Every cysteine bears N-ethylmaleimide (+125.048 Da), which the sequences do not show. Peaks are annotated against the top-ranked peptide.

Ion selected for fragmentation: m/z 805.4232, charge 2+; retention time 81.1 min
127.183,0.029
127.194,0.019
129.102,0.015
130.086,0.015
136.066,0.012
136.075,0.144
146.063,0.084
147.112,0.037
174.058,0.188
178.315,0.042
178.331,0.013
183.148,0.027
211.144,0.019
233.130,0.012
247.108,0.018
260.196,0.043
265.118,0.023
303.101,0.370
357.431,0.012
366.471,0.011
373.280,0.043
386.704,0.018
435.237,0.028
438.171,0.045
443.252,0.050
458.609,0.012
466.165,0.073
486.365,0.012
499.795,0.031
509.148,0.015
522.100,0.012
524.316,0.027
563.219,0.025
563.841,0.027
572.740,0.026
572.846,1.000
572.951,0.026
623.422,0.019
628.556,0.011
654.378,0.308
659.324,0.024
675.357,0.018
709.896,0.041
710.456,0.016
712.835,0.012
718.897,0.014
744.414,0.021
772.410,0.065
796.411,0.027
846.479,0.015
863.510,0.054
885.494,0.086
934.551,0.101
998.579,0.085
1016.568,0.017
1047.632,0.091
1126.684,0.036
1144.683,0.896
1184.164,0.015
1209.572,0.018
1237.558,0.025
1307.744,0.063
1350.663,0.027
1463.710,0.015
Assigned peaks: [(147.112, "y1 +K"), (260.196, "y2 +L"), (373.280, "y3 +L"), (486.365, "y4 +L"), (623.422, "y5 +H"), (710.456, "y6 +S"), (863.510, "y7 +H[Oxidation]"), (934.551, "y8 +A"), (1047.632, "y9 +L"), (524.316, "y9++"), (1144.683, "y10 +P"), (572.846, "y10++"), (1307.744, "y11 +Y"), (654.378, "y11++"), (718.897, "y12++ +E"), (174.058, "b1 +[Acetyl]-M"), (303.101, "b2 +E"), (466.165, "b3 +Y"), (563.219, "b4 +P"), (1237.558, "b10"), (1350.663, "b11 +L"), (129.102, "y1-H2O"), (130.086, "y1-NH3"), (846.479, "y7-NH3"), (1126.684, "y10-H2O"), (563.841, "y10-H2O++"), (709.896, "y12-H2O++"), (146.063, "a1"), (438.171, "a3"), (1209.572, "a10"), (796.411, "p-H2O++"), (183.148, "PL-CO internal"), (211.144, "PL internal"), (435.237, "PLAH[Oxidation] internal"), (659.324, "PLAH[Oxidation]SH internal"), (136.075, "immonium Y")]
Peptide: [Acetyl]-MEYPLAH[Oxidation]SHLLLK
Match confidence: 99%
Monoisotopic mass: 1608.8334 Da
Error: -1.0 ppm
Share of listed intensity explained: 85%
Backbone bonds with an ion: 12 of 12
Precursor neutral mass: 1608.832 Da
Order taken from the database: none

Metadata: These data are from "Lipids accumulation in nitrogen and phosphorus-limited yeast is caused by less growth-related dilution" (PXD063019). Species listed for the study: Yarrowia lipolytica and Rhodotorula toruloides. Sample details: strain: IFO0880; material: cells; method: label-free data-dependent acquisition, Orbitrap Fusion Lumos. Protein digestion was performed with trypsin. The method of fragmentation was HCD.